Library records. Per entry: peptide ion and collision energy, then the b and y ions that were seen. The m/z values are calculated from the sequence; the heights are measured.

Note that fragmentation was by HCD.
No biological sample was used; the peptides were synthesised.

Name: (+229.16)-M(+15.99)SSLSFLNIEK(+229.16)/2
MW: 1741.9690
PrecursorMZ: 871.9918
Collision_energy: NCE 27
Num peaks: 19
376.276 100 y1
377.206 39 b1
464.238 15 b2
505.318 49 y2
551.270 16 b3
618.402 22 y3
664.354 24 b4
732.445 37 y4
751.386 17 b5
845.529 32 y5
898.454 17 b6
992.598 13 y6
1011.538 10 b7
1079.630 28 y7
1125.581 9 b8
1192.714 7 y8
1238.665 11 b9
1279.746 9 y9
1366.778 13 y10

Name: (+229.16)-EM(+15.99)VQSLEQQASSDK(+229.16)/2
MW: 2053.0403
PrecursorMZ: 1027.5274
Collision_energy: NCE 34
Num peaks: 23
359.213 32 b1
376.276 100 y1
491.303 11 y2
506.248 14 b2
578.335 17 y3
605.317 10 b3
665.367 27 y4
733.375 11 b4
736.404 25 y5
820.407 7 b5
864.462 13 y6
933.491 5 b6
992.521 17 y7
1062.534 6 b7
1121.564 13 y8
1190.592 3 b8
1234.648 6 y9
1318.651 3 b9
1321.680 10 y10
1389.688 2 b10
1449.738 5 y11
1548.807 2 y12
1678.779 2 b13

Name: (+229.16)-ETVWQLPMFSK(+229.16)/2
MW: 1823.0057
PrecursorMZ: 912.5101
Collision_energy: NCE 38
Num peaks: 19
359.213 27 b1
376.276 18 y1
419.738 1 y5++
460.260 44 b2
463.308 23 y2
559.329 52 b3
610.376 18 y3
741.417 6 y4
745.408 28 b4
838.469 100 y5
873.467 59 b5
951.553 23 y6
986.551 28 b6
1079.612 8 y7
1214.644 2 b8
1265.691 9 y8
1361.713 1 b9
1364.760 2 y9
1465.807 2 y10

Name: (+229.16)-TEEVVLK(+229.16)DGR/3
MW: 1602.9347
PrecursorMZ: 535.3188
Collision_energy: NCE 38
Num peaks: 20
175.119 7 y1
232.140 100 y2
331.218 4 b1
347.167 3 y3
409.258 2 y5++
458.793 2 y6++
460.260 6 b2
508.327 8 y7++
572.848 5 y8++
589.303 16 b3
629.395 7 b7++
637.369 4 y9++
686.908 68 b8++
688.371 16 b4
704.425 2 y4
715.419 9 b9++
787.440 6 b5
817.509 1 y5
900.524 2 b6
916.578 1 y6

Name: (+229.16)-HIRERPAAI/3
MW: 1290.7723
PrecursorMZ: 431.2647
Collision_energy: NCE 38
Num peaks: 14
132.102 96 y1
184.118 22 b1++
203.139 38 y2
318.711 20 b3++
367.229 100 b1
371.229 18 y4
383.232 16 b4++
406.741 11 y7++
461.283 16 b5++
463.283 16 y8++
480.313 11 b2
509.809 7 b6++
527.330 18 y5
656.373 33 y6

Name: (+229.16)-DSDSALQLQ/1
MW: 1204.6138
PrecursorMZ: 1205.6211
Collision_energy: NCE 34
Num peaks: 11
147.076 5 y1
260.160 5 y2
345.197 26 b1
432.229 10 b2
547.256 90 b3
634.288 50 b4
705.325 100 b5
774.399 1 y7
818.409 77 b6
946.468 87 b7
1059.552 22 b8

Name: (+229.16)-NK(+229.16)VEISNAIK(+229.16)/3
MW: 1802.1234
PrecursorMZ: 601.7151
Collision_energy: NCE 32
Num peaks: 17
351.239 13 b2++
376.276 70 y1
400.773 26 b3++
465.295 100 b4++
489.360 43 y2
521.837 57 b5++
560.397 26 y3
565.353 39 b6++
622.374 61 b7++
657.893 74 b8++
674.440 17 y4
714.435 35 b9++
730.466 9 y9++
761.472 48 y5
874.556 30 y6
1003.599 13 y7
1102.667 9 y8

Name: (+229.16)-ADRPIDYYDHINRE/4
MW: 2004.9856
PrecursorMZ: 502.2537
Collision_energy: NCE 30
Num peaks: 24
286.671 15 b3++
304.162 1 y2
334.677 28 y5++
392.191 3 y6++
416.234 6 b2
418.204 39 y3
449.253 31 b6++
473.723 3 y7++
478.893 2 y11+++
492.575 25 b10+++
530.270 2 b11+++
530.785 20 b7++
530.927 5 y12+++
531.289 56 y4
568.284 2 b12+++
572.335 2 b3
612.317 10 b8++
612.768 5 y9++
668.347 9 y5
669.830 100 b9++
717.836 5 y11++
738.359 13 b10++
783.374 4 y6
946.438 1 y7

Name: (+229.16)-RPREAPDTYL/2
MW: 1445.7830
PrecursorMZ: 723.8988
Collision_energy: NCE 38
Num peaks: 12
295.165 6 y2
386.271 13 b1
420.256 4 b5++
468.782 5 b6++
526.296 100 b7++
576.820 5 b8++
608.293 3 y5
639.425 3 b3
658.351 7 b9++
679.330 2 y6
768.468 1 b4
1061.526 10 y9